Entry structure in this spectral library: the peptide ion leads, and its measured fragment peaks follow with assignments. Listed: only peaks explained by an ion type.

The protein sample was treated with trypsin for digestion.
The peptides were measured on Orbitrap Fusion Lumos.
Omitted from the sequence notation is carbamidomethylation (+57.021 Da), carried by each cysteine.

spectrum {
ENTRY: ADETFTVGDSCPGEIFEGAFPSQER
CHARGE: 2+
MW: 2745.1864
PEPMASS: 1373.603
m/z (Th), height, assignment
175.118, 0.08, y1
187.070, 0.06, b2
221.127, 0.04, int TF-CO
231.112, 0.03, int TF-H2O
245.076, 0.04, int DE
249.122, 0.05, int TF
284.123, 0.07, int PGE
304.161, 0.04, y2
313.150, 0.02, int PSQ
316.113, 0.06, b3
328.113, 0.09, int DET-H2O
332.159, 0.09, int FPS
334.139, 0.02, int FEG
346.123, 0.07, int DET
350.169, 0.02, int TFT
397.205, 0.06, int PGEI
399.150, 0.13, b4-H2O
415.189, 0.02, y3-NH3
417.164, 0.10, b4
432.219, 0.05, y3
442.192, 0.04, int PSQE
493.193, 0.02, int DETF
519.243, 0.04, y4
536.236, 0.03, a5
546.219, 0.07, b5-H2O
564.230, 0.05, b5
598.292, 0.03, y5-H2O
599.278, 0.19, y5-NH3
616.304, 0.95, y5
647.268, 0.13, b6-H2O
665.281, 0.05, b6
746.340, 0.15, b7-H2O
763.372, 0.34, y6
773.374, 0.02, y14-H2O 2+
803.356, 0.02, b8-H2O
834.404, 0.08, y7
874.405, 0.02, y8-NH3
891.431, 0.61, y8
1002.462, 0.03, y9-H2O
1020.474, 0.26, y9
1150.524, 0.03, y10-NH3
1167.544, 0.49, y10
1280.632, 0.33, y11
1391.661, 0.02, y12-H2O
1409.674, 0.07, y12
1466.702, 0.09, y13
1545.739, 0.02, y14-H2O
1546.734, 0.08, y14-NH3
1563.756, 1.00, y14
1706.776, 0.02, y15-NH3
1707.766, 0.03, y15-NH3 13C
1723.782, 0.17, y15
1793.812, 0.02, y16-NH3
1810.815, 0.36, y16
1925.849, 0.15, y17
1965.856, 0.08, b19-H2O
1982.863, 0.96, y18
}
Assignment confidence: high, 99%

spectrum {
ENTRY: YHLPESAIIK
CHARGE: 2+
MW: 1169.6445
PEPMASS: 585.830
m/z (Th), height, assignment
129.102, 0.22, y1-H2O
130.086, 0.10, y1-NH3
136.076, 0.12, immonium Y
147.112, 0.25, y1
260.197, 0.10, y2
273.135, 0.18, a2
301.130, 1.00, b2
314.135, 0.07, int PES
373.283, 0.05, y3
385.173, 0.23, int PESA
396.203, 0.04, b3-H2O
414.213, 0.50, b3
498.259, 0.40, int PESAI
531.350, 0.05, y5
611.340, 0.20, int PESAII
757.445, 0.86, y7
780.374, 0.04, b7-H2O
798.379, 0.10, b7
870.528, 0.43, y8
911.462, 0.15, b8
1007.592, 0.11, y9
}
Assignment confidence: high, 99%

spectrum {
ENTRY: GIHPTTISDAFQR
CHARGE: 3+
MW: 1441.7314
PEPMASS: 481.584
m/z (Th), height, assignment
143.118, 0.07, a2
171.113, 0.03, b2
175.071, 0.05, int SD-CO
175.119, 0.32, y1
183.113, 0.05, int IS-H2O
191.118, 0.04, int AF-CO
201.123, 0.08, int IS
203.066, 0.12, int SD
219.113, 0.03, int AF
235.119, 0.09, int HP
251.150, 0.03, int IH
274.103, 0.05, int SDA
276.134, 0.04, int FQ
286.151, 0.14, y2-NH3
290.162, 0.23, b3-H2O
303.178, 0.25, y2
308.172, 0.55, b3
433.218, 0.06, y3-NH3
450.246, 0.54, y3
488.263, 0.10, b5-H2O
504.259, 0.03, y4-NH3
506.272, 0.07, b5
521.283, 0.86, y4
579.323, 0.06, a6
589.309, 0.46, b6-H2O
607.319, 0.44, b6
618.299, 0.03, y5-H2O
619.290, 0.03, y5-NH3
636.309, 0.55, y5
692.409, 0.11, a7
702.391, 0.10, b7-H2O
705.329, 0.18, y6-H2O
720.404, 0.09, b7
723.341, 1.00, y6
789.421, 0.04, b8-H2O
836.429, 0.04, y7
922.458, 0.11, b9
}
Assignment confidence: high, 99%

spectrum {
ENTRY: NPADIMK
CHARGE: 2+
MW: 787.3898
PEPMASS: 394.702
m/z (Th), height, assignment
87.055, 0.16, a1
104.053, 0.28, immonium M
129.102, 0.95, y1-H2O
130.086, 0.63, y1-NH3
147.113, 1.00, y1
184.108, 0.08, a2
195.077, 0.13, b2-NH3
260.143, 0.09, y2-H2O
266.114, 0.09, b3-NH3
278.153, 0.71, y2
284.124, 0.51, int PAD
300.157, 0.24, int ADI
381.141, 0.08, b4-NH3
391.238, 0.28, y3
397.208, 0.24, int PADI
398.166, 0.07, b4
506.264, 0.19, y4
577.304, 0.52, y5
}
Assignment confidence: high, 99%